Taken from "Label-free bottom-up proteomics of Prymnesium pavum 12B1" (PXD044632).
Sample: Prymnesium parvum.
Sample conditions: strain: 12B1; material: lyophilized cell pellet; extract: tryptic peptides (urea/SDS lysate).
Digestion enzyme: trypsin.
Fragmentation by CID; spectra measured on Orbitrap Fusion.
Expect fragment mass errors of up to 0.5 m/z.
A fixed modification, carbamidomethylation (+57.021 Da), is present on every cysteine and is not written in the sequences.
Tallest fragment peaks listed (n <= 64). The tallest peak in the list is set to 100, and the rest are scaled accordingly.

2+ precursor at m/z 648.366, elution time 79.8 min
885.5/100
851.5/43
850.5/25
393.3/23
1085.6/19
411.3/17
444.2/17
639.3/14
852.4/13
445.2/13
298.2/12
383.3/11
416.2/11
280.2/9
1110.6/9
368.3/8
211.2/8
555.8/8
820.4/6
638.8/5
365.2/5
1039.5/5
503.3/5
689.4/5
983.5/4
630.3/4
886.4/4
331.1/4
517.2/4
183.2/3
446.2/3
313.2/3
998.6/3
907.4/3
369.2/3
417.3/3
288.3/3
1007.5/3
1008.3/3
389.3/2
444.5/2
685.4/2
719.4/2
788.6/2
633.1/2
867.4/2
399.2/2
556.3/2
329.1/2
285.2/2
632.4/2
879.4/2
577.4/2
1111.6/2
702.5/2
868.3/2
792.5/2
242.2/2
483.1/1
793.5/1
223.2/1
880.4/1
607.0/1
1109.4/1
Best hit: PISIPVGEGTLGR (prob. 0.99)
Mods: none
Molecular formula: C57H98N16O18
Calculated mass: 1294.7245 Da
Intensity explained: 54%
Neutral mass: 1294.717 Da
Residues whose order the peaks leave open: P1-I2, G7-E8, T10-R13
Assigned peaks: 183.2 -> a2, 211.2 -> b2, 280.2 -> b3-H2O, 298.2 -> b3, 383.3 -> a4, 393.3 -> b4-H2O, 411.3 -> b4, 503.3 -> y5, 639.3 -> parent-H2O²⁺, 689.4 -> y7, 788.6 -> y8, 850.5 -> b9, 885.5 -> y9, 886.4 -> y9 13C, 998.6 -> y10, 1085.6 -> y11